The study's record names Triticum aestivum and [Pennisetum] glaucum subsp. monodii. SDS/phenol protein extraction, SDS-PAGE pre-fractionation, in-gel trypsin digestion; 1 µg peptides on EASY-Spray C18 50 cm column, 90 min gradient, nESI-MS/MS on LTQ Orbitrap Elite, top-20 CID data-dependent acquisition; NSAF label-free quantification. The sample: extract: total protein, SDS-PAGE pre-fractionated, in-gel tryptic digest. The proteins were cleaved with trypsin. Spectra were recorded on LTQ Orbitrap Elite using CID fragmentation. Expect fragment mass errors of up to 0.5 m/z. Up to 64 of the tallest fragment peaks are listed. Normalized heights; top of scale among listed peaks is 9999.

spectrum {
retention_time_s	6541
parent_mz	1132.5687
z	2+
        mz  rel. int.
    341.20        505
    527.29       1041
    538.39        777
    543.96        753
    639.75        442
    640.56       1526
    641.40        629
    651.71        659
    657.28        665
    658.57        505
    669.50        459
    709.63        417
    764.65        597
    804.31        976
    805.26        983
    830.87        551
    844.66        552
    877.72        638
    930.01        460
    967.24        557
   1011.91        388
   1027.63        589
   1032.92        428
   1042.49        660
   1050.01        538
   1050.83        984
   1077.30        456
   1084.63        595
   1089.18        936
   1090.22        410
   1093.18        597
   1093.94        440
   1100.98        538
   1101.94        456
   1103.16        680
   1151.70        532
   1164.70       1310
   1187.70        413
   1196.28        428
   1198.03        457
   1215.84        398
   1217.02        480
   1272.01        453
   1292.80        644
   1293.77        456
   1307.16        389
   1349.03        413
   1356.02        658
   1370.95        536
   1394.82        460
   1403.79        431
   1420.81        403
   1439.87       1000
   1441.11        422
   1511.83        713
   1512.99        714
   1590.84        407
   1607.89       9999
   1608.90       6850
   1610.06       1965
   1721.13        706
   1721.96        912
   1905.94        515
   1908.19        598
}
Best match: NPFGQIPAFQDGDLLLFESR
Est. probability: 90%
Close rivals: NPFGQIPAFQDGDLILFESR, probability 5%
These differ only by I and L, which have the same mass.
Formula: C104H154N26O31
Theoretical neutral mass: 2263.1273 Da
Precursor mass error: -2.0 ppm
Intensity explained: 56%
Cleavages seen: 10 of 19
Neutral mass: 2263.123 Da
Residues the ladder does not order: N1-Q5, P7-A8, G12-D13, F17-R20
Fragment matches under the best match:
b3-H2O 341.20
b5-NH3 527.29
y4 538.39
b6-NH3 640.56
b6-NH3 13C 641.40
y5 651.71
b6 657.28
y6 764.65
y14^2 804.31
y7 877.72
y10 1164.70
a11 1187.70
b11 1215.84
y11 1292.80
y11 13C 1293.77
y12 1439.87
y14-NH3 1590.84
y14 1607.89
y14 13C 1608.90
y15 1721.13
y15 13C 1721.96